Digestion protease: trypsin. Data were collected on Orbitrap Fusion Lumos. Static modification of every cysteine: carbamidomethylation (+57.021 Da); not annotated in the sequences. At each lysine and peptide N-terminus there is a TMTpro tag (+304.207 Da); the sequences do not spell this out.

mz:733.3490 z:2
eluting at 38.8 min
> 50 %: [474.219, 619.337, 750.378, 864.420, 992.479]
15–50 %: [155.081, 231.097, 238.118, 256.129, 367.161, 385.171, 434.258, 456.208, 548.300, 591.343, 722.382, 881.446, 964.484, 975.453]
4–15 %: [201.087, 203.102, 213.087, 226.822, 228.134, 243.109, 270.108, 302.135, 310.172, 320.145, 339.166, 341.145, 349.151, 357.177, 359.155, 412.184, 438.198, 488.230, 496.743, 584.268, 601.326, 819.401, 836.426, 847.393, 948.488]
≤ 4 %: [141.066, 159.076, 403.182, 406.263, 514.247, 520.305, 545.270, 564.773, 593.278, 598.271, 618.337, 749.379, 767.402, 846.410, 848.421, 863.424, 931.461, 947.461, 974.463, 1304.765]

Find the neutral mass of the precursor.
The expression (m/z − 1.00728) × 2 evaluates to 1464.683 Da.

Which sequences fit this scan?
ENAMNQPGTEA (99%)

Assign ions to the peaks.
320.145 -> y3, 474.219 -> y5, 434.258 -> b1, 548.300 -> b2, 619.337 -> b3, 750.378 -> b4, 864.420 -> b5, 992.479 -> b6, 201.087 -> y2-H2O, 302.135 -> y3-H2O, 359.155 -> y4-H2O, 456.208 -> y5-H2O, 584.268 -> y6-H2O, 601.326 -> b3-H2O, 846.410 -> b5-H2O, 847.393 -> b5-NH3, 974.463 -> b6-H2O, 975.453 -> b6-NH3, 406.263 -> a1, 520.305 -> a2, 591.343 -> a3, 722.382 -> a4, 836.426 -> a5, 964.484 -> a6, 141.066 -> int. GT-H2O, 155.081 -> int. PG, 159.076 -> int. GT, 203.102 -> int. TE-CO, 213.087 -> int. TE-H2O, 231.097 -> int. TE, 238.118 -> int. PGT-H2O, 243.109 -> int. NQ, 256.129 -> int. PGT, 385.171 -> int. PGTE